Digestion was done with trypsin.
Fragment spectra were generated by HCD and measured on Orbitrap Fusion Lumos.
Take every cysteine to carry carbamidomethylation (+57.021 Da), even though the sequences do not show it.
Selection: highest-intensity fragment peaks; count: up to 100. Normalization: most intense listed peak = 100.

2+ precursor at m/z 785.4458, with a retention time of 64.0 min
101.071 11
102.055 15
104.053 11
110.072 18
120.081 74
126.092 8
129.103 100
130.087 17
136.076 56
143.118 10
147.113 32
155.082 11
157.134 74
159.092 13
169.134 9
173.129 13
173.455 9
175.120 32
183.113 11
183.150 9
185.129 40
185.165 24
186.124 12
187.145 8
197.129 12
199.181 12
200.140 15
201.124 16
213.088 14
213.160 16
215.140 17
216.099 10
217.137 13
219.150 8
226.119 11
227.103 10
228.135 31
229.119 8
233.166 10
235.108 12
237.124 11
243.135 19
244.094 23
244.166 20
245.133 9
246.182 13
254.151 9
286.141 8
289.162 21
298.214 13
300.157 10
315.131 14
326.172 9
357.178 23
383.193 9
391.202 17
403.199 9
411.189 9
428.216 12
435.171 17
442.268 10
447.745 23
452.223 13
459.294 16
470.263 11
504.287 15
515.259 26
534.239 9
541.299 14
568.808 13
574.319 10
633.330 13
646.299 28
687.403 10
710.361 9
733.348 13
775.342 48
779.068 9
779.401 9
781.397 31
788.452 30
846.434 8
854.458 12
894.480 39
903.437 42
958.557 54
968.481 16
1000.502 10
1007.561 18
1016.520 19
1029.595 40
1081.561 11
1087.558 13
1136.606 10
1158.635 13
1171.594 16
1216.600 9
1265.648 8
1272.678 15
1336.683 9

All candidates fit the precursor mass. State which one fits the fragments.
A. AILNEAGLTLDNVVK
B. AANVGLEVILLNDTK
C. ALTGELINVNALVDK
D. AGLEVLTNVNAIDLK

Answer: A, AILNEAGLTLDNVVK. Matched b and y ion counts: 13 for A, 1 for B, 2 for C and 2 for D.

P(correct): 99%
Assignments: 129.10 is y1-18, 157.13 is a2, 958.56 is y9, 185.13 is b2, 1029.60 is y10, 147.11 is y1, 788.45 is y7, 357.18 is int LNE, 130.09 is y1-17, 459.29 is y4, 1272.68 is y12, 102.06 is immonium E, 315.13 is int NEA, 541.30 is b5, 1158.64 is y11, 298.21 is b3, 246.18 is y2, 428.22 is int LNEA, 470.26 is int ILNE, 574.32 is y5, 687.40 is y6, 442.27 is y4-17
Probable second peptide in the scan: RPQEAQALLEEAIKEMPENR/3 at m/z 784.74, with 175.12 is y1, 289.16 is y2, 515.26 is y4, 646.30 is y5, 710.36 is b6, 775.34 is y6, 781.40 is b7, 894.48 is b8, 903.44 is y7, 1007.56 is b9, 1016.52 is y8, 1087.56 is y9, 1136.61 is b10, 1216.60 is y10, 1265.65 is b11, 1336.68 is b12